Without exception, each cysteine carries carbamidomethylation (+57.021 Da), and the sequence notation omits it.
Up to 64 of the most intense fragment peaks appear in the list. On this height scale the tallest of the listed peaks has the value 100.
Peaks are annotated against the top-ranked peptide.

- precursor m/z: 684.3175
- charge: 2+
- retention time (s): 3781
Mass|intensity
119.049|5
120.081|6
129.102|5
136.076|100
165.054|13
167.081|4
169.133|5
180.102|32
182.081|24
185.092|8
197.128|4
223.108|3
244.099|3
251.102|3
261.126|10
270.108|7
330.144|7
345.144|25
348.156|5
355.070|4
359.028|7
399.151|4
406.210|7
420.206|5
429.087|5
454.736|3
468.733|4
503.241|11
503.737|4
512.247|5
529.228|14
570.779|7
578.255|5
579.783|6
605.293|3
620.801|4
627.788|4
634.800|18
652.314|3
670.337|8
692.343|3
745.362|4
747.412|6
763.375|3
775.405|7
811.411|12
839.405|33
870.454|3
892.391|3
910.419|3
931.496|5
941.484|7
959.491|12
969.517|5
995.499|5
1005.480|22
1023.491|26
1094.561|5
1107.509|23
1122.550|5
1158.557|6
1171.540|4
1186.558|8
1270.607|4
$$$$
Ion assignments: 182.081: y(1)+; 345.144: y(2)+; 529.228: y(4)+; 1107.509: y(9)+; 261.126: b(2)+; 348.156: b(3)+; 692.343: b(6)+; 839.405: b(7)+; 420.206: b(7)++; 468.733: b(8)++; 1023.491: b(9)+; 512.247: b(9)++; 1186.558: b(10)+; 197.128: b(2)-CH4SO+; 330.144: b(3)-H2O+; 775.405: b(7)-CH4SO+; 959.491: b(9)-CH4SO+; 1005.480: b(9)-H2O+; 503.241: b(9)-H2O++; 503.737: b(9)-NH3++; 1122.550: b(10)-CH4SO+; 811.411: a(7)+; 995.499: a(9)+; 1158.557: a(10)+; 652.314: precursor-CH4SO++; 167.081: PS-H2O internal; 185.092: PS internal; 223.108: SY-CO internal; 251.102: SY internal; 120.081: imm(F); 136.076: imm(Y)
Candidate: LM[Oxidation]STRSFPSYY
Assignment confidence: confident, 99%
Mass error: -1.7 ppm | Matched intensity: 66% | Bonds covered: 7 of 10 | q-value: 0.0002 | Neutral mass: 1366.620 Da | Order not fixed by the main ion series: L1-M2, T4-S6

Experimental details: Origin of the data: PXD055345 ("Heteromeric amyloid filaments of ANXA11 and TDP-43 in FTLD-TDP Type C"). The biological material was derived from Homo sapiens. Sample details: material: prefrontal cortex, sarkosyl-insoluble filament extract; clinical group: FTLD-TDP type C; extract: sarkosyl-insoluble, chymotrypsin digest; fraction: 1. The enzyme used for digestion was chymotrypsin. How were the spectra acquired? On Q Exactive Plus, using HCD.